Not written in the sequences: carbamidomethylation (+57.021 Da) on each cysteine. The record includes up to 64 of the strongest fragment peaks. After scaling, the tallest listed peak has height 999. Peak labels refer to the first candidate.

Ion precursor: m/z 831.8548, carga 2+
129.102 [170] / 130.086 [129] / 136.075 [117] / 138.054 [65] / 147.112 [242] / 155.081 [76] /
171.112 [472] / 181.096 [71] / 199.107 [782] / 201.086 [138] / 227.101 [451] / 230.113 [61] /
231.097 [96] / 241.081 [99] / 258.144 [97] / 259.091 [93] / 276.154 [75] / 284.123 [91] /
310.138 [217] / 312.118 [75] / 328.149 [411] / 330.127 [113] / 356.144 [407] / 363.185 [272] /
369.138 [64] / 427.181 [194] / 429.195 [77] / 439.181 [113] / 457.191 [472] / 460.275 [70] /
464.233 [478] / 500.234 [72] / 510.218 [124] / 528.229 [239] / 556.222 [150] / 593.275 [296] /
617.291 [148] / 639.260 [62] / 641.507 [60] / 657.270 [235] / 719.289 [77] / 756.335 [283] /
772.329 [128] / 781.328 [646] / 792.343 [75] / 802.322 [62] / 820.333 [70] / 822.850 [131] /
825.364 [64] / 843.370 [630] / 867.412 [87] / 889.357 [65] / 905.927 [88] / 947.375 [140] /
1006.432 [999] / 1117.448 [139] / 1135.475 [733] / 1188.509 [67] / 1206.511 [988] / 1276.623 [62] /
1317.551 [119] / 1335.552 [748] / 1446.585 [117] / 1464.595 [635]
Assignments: y1 +K at 147.112 | y2 +E at 276.154 | y3 +S at 363.185 | y4 +T at 464.233 | y5 +E at 593.275 | y6 +Y at 756.335 | y7 +S at 843.370 | y8 +Y at 1006.432 | y9 +E at 1135.475 | y10 +A at 1206.511 | y11 +E at 1335.552 | y12 +E at 1464.595 | y13²⁺ +P at 781.328 | b2 +TP at 199.107 | b3 +E at 328.149 | b4 +E at 457.191 | b5 +A at 528.229 | b6 +E at 657.270 | b7 +Y at 820.333 | y1-H2O at 129.102 | y1-NH3 at 130.086 | y2-H2O at 258.144 | y7-H2O at 825.364 | y10-H2O at 1188.509 | y11-H2O at 1317.551 | y12-H2O at 1446.585 | y13-H2O²⁺ at 772.329 | b2-H2O at 181.096 | b3-H2O at 310.138 | b4-H2O at 439.181 | b5-H2O at 510.218 | b6-H2O at 639.260 | b7-H2O at 802.322 | b8-H2O at 889.357 | a2 at 171.112 | a4 at 429.195 | a5 at 500.234 | a7 at 792.343 | p-H2O²⁺ at 822.850 | internal EA at 201.086 | internal PE at 227.101 | internal ET at 231.097 | internal EE-H2O at 241.081 | internal EE at 259.091 | internal EEA-H2O at 312.118 | internal EEA at 330.127 | internal PEE at 356.144 | internal PEEA at 427.181 | internal PEEAE at 556.222 | internal PEEAEY at 719.289 | Y immonium at 136.075
Peptide candidates: {"TPEEAEYSYETSEK": 0.99}
Chemical formula: C71H103N15O31; Calculated mass: 1661.6944 Da; Mass error: +0.4 ppm; Intensity explained: 92%; Bond coverage: 13 of 13; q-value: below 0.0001; Order taken from the database: none

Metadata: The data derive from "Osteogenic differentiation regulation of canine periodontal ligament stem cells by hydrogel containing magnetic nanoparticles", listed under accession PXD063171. Origin (species): Canis lupus lupus. Conditions of this sample: material: periodontal ligament stem cells. The protease used was trypsin. Instrument of acquisition: Q Exactive.